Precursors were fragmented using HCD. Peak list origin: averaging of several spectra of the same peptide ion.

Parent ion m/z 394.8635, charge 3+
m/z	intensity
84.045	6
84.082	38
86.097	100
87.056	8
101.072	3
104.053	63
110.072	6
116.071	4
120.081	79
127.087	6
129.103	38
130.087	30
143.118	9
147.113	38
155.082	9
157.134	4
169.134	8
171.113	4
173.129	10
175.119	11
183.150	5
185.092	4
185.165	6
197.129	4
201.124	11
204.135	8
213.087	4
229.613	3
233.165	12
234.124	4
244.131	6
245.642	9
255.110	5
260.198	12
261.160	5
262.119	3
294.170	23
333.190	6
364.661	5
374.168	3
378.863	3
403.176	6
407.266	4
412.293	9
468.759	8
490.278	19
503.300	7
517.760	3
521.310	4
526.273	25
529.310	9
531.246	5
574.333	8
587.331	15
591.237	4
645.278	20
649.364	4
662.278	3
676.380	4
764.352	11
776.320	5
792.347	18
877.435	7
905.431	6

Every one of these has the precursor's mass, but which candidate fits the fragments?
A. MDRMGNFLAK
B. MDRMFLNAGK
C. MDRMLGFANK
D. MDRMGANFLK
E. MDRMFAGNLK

D, sequence MDRMGANFLK. Matched b and y ions: 6 for A, 6 for B, 6 for C, 13 for D and 6 for E.

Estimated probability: 0.99
Ion assignments: 147.113 y1 | 260.198 y2 | 407.266 y3 | 204.135 y3++ | 521.310 y4 | 261.160 y4++ | 649.364 y6 | 468.759 y8++ | 526.273 y9++ | 403.176 b3 | 591.237 b5 | 662.278 b6 | 776.320 b7 | 129.103 y1-H2O | 130.087 y1-NH3 | 503.300 y4-H2O | 517.760 y9-NH3++ | 234.124 internal-NF-CO | 262.119 internal-NF | 84.082 K-NH3 immonium | 86.097 L/I immonium | 87.056 N immonium | 104.053 M immonium | 120.081 F immonium